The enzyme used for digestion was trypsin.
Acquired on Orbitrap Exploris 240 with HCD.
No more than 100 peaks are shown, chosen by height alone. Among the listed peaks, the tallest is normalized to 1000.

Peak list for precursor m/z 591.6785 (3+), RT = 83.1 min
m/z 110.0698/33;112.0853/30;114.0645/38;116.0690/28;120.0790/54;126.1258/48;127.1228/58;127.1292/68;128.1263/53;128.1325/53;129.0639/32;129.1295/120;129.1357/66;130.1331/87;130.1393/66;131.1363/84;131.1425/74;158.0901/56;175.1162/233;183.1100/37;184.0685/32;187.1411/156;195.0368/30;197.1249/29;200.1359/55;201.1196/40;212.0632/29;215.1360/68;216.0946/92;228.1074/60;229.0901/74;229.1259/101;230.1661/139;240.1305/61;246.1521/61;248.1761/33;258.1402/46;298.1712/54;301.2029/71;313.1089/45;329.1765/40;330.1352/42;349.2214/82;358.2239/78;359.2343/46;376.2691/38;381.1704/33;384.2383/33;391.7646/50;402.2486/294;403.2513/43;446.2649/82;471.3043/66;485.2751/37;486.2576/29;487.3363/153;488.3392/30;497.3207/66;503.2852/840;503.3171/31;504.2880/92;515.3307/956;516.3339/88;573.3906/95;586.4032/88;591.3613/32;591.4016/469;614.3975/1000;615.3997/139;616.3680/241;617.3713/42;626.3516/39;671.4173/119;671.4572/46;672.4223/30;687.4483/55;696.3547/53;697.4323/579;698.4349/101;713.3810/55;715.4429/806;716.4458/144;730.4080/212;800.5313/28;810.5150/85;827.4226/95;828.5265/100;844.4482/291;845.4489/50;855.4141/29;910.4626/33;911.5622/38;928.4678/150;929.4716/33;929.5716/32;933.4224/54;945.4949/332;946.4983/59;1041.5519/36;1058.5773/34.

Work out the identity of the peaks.
614.40,b4
515.33,b3
503.29,y5
715.44,b5
697.43,b5-H2O
945.49,y9
402.25,b2
844.45,y8
616.37,y6
175.12,y1
730.41,y7
187.14,internal TL-CO
487.34,a3
928.47,y9-NH3
716.45,b5+i
230.17,tag ion
615.40,b4+i
129.13,reporter
698.43,b5-H2O+i
229.13,y2-NH3
828.53,b6
827.42,y8-NH3
504.29,y5+i
216.09,internal TN
586.40,a4
516.33,b3+i
130.13,reporter
810.52,b6-H2O
131.14,reporter
446.26,y4
131.14,reporter
229.09,internal NN
301.20,b1
127.13,reporter
215.14,internal TL
130.14,reporter
129.14,reporter
497.32,b3-H2O
240.13,internal IGS-H2O
246.15,y2
946.50,y9+i
127.12,reporter
158.09,y1-NH3
713.38,y7-NH3
687.45,a5
128.13,reporter
128.13,reporter
845.45,y8+i
126.13,reporter
258.14,internal IGS
359.23,y3
403.25,b2+i
330.14,internal TNN
617.37,y6+i
329.18,internal ITN
201.12,internal VT
911.56,b7-H2O
485.28,y5-H2O
183.11,internal VT-H2O
1041.55,y10-NH3
1058.58,y10
384.24,b2-H2O
929.47,y9-NH3+i
929.57,b7
112.09,immonium R-NH3
488.34,a3+i
197.12,internal TL-H2O
486.26,y5-NH3
800.53,a6

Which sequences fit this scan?
1. (+229.16)-ATLVTITNNIGSIAR (0.99)

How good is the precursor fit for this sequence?
The calculated m/z equals 591.6859; accordingly, the error equals -12.5 ppm.

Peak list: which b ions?
b1, b2, b3, b4, b5, b6 and b7.